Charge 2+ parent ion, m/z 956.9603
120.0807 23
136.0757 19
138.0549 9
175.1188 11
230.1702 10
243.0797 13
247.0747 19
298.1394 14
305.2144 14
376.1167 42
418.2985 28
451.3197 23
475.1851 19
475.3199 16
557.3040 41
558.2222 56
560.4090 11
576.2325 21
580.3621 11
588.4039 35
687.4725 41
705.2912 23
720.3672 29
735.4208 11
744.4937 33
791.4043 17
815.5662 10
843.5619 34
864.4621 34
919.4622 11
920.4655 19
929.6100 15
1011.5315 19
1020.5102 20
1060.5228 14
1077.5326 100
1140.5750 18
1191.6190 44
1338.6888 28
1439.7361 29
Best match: [Acetyl]-SMDVTFLGTGAAYPSPTR (very strong)
Chemical formula: C84H129N21O28S; Calculated mass: 1911.9037 Da; Precursor error: +1.2 ppm; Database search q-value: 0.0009; Protein's organism: Rattus norvegicus; Residues the ladder does not order: S1-D3, F6-L7, G10-A11, P14-T17
Ions assigned: [(120.0807, "immonium F"), (136.0757, "immonium Y"), (175.1188, "y1+"), (243.0797, "b2-H2O+"), (247.0747, "int. MD"), (376.1167, "b3+"), (475.1851, "b4+"), (557.3040, "y5+"), (558.2222, "b5-H2O+"), (576.2325, "b5+"), (705.2912, "b6-H2O+"), (720.3672, "y6+"), (791.4043, "y7+"), (919.4622, "y9+"), (1020.5102, "y10+"), (1077.5326, "y11+")]

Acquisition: The sample is from Rattus norvegicus. The sample: material: hippocampus; time: young adult (8 weeks old at start); tmt mix: ethanol gavage and water gavage rats; fraction: 20. Proteins were cut into peptides with trypsin. These spectra were measured on Q Exactive HF.